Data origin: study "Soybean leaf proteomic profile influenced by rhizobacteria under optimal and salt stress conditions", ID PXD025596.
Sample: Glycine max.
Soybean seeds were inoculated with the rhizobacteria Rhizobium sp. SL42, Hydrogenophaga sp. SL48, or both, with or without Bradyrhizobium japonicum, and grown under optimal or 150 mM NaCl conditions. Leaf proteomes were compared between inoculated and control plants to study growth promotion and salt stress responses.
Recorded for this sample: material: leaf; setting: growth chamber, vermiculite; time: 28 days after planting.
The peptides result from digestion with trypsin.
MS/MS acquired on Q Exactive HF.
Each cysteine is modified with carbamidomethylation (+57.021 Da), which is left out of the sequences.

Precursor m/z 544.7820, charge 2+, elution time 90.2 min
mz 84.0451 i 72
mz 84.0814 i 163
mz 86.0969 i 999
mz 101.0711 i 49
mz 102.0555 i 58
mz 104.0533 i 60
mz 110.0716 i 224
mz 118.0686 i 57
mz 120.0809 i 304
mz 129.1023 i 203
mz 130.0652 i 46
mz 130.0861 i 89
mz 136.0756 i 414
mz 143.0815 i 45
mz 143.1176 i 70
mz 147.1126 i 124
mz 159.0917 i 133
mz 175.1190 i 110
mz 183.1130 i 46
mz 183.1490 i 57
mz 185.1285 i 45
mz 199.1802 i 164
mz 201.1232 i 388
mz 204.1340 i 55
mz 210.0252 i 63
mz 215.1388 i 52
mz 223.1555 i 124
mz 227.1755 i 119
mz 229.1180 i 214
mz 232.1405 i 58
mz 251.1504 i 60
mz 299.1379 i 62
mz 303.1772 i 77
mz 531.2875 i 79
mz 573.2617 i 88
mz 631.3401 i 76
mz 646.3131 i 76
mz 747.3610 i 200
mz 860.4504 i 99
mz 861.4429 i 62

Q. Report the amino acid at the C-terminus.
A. Arginine [R].

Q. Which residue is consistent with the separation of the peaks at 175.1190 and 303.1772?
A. That is a gap of 128.0582, so it matches glutamine (Q) (residue mass 128.0586).

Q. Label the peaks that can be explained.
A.
imm. E-H2O	84.0451
imm. L/I	86.0969
imm. Q	101.0711
imm. E	102.0555
y1	175.1190
int LL-CO	199.1802
a2	201.1232
int LT	215.1388
int LL	227.1755
b2	229.1180
y2	303.1772
y4	531.2875
y5	646.3131
y6	747.3610
y7	860.4504

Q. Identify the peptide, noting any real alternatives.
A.
1) DLLTDVEQR (prob. 99%)